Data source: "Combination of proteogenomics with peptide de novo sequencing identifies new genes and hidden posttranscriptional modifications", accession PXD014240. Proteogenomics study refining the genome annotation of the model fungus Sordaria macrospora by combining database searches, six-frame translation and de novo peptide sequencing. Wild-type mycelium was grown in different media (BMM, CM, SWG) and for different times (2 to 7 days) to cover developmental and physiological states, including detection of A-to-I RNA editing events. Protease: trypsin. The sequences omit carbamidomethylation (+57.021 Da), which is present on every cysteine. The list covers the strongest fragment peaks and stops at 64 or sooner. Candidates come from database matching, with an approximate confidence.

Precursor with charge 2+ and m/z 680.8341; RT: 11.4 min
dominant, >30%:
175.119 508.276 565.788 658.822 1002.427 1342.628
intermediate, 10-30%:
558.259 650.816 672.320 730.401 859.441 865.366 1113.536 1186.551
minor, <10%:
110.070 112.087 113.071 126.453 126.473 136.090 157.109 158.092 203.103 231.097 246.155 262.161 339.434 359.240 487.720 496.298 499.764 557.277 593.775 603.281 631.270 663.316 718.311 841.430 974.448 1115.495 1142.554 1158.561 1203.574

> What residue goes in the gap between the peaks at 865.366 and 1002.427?
The match is histidine (H): gap 137.061, residue mass 137.059.

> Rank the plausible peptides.
- TEDRESFHLAR (99%)

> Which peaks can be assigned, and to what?
175.119 (y1), 246.155 (y2), 359.240 (y3), 496.298 (y4), 730.401 (y6), 859.441 (y7), 508.276 (y8^2), 565.788 (y9^2), 231.097 (b2), 631.270 (b5), 865.366 (b7), 1002.427 (b8), 558.259 (b9^2), 1186.551 (b10), 593.775 (b10^2), 157.109 (y1-H2O), 158.092 (y1-NH3), 841.430 (y7-H2O), 499.764 (y8-NH3^2), 1113.536 (y9-NH3), 557.277 (y9-NH3^2), 203.103 (a2), 1158.561 (a10), 672.320 (prec-NH3^2), 110.070 (imm(H)), 112.087 (imm(R-NH3))

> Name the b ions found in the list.
b2, b5, b7, b8, b9 and b10.